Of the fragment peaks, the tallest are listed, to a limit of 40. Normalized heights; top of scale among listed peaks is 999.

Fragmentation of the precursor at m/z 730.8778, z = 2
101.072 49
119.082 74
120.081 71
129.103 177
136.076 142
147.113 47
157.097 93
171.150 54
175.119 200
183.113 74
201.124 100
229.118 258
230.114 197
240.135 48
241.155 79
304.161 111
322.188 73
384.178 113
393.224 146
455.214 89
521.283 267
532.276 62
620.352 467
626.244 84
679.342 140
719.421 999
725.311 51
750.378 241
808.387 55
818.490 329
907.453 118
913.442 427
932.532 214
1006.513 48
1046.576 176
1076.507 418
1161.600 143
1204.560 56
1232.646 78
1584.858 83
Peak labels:
* 175.119 = y1
* 322.188 = y2
* 393.224 = y3
* 521.283 = y4
* 620.352 = y5
* 719.421 = y6
* 818.490 = y7
* 932.532 = y8
* 1046.576 = y9
* 1161.600 = y10
* 1232.646 = y11
* 229.118 = b2
* 626.244 = b6-NH3
* 725.311 = b7-NH3
* 201.124 = a2
* 101.072 = imm. Q
* 120.081 = imm. F
First choice: LDADNNVVVQAFR (secure)
PTMs: none
Calculated monoisotopic mass: 1459.7419 Da
Mass error: -0.6 ppm
Explained intensity: 56%
Protein match: Uncharacterized protein (Tb07.26A24.470, Q57X86)
Species: Trypanosoma brucei
Residues whose order the peaks leave open: L1-D2

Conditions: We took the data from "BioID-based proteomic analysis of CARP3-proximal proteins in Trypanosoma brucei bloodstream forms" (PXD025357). Sample from Trypanosoma brucei. Sample details: material: cells; time: bloodstream form. Proteolytic enzyme: trypsin. Instrument of acquisition: Q Exactive. These are deconvoluted peaks, so an ion of higher charge, the precursor included, can appear at its 1+ m/z.